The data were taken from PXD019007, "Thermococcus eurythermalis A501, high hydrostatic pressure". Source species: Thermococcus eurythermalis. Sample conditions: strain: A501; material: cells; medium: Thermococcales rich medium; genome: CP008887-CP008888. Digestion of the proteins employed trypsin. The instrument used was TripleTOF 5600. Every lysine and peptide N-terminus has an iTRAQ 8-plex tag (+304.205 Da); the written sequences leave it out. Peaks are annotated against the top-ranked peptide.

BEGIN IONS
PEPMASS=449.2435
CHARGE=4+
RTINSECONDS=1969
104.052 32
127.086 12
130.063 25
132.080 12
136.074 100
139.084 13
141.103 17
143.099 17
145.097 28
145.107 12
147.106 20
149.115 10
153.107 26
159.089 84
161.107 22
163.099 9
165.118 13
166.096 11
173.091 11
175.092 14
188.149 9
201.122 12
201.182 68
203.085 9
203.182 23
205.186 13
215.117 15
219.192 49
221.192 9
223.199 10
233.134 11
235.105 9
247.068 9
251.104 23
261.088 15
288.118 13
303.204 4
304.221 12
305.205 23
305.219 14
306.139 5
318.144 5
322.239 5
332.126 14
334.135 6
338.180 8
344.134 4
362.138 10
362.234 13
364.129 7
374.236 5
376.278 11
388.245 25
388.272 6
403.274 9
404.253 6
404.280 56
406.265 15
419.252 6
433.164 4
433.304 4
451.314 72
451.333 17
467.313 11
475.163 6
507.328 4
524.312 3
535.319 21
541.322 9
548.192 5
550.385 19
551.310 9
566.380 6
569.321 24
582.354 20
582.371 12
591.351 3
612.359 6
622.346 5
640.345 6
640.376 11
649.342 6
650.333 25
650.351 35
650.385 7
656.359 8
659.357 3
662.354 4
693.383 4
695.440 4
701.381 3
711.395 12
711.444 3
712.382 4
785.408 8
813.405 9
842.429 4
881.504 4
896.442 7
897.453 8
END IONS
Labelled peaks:
* 451.314 = y1
* 550.385 = y2
* 404.253 = y4^2
* 569.321 = b2
* 711.395 = b4
* 433.304 = y1-H2O
* 551.310 = b2-H2O
* 622.346 = b3-H2O
* 693.383 = b4-H2O
* 541.322 = a2
* 612.359 = a3
* 104.052 = Imm-M
* 136.074 = Imm-Y
* 159.089 = Imm-W
What it could be:
1) TYAAM(ox)EAWVK: firm, 98%
Mods: oxidation on M5 | Error: -10.8 ppm | Matched intensity: 26% | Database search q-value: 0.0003